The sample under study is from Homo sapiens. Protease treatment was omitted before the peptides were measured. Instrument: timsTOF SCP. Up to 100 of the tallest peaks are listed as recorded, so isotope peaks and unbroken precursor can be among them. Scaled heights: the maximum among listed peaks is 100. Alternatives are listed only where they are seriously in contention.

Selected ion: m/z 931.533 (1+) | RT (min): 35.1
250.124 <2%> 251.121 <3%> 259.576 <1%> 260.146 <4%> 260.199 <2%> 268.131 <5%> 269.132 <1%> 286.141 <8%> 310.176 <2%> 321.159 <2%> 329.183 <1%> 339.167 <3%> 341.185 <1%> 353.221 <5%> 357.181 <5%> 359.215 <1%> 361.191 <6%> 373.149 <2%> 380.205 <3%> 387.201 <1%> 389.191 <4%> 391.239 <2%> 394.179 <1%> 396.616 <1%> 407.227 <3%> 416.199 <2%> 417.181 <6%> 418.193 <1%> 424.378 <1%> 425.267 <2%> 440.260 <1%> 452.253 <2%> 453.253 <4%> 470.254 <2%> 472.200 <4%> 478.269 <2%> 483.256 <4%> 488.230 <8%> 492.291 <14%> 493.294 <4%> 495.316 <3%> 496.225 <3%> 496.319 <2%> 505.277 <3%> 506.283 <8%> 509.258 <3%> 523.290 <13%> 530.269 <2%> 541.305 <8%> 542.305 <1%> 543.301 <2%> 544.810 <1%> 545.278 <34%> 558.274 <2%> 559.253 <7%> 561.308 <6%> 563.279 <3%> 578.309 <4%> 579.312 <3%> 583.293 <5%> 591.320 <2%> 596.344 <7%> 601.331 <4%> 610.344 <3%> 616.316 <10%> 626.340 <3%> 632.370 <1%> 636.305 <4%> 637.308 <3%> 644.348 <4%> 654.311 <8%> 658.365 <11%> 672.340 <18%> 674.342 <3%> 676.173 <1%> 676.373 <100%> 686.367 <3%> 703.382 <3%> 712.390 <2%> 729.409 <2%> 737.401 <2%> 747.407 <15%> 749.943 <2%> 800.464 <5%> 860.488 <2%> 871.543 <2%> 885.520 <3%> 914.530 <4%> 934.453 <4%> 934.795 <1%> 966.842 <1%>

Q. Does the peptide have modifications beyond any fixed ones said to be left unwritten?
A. No, nothing to report.

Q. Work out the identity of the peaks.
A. 260.15 internal-MK; 260.20 y2; 268.13 internal-PST-18; 269.13 internal-PST-18 13C; 286.14 internal-PST; 353.22 b4; 357.18 internal-APST; 361.19 internal-TMK; 391.24 y3; 417.18 internal-PSTM; 440.26 b5; 492.29 y4; 493.29 y4 13C; 523.29 b6-18; 541.31 b6; 542.31 b6 13C; 545.28 internal-PSTMK; 561.31 y5-18; 644.35 a7; 658.37 y6-18; 672.34 b7; 676.37 y6; 729.41 y7-18; 747.41 y7; 860.49 y8; 914.53 p-17

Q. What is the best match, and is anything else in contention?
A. ALAPSTMKI
Reliability: 99%

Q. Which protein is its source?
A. Actin, cytoplasmic 2 (ACTG1, P63261), residues 319 to 327 (shared; other genes: 5).

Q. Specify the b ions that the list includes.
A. b4, b5, b6 and b7.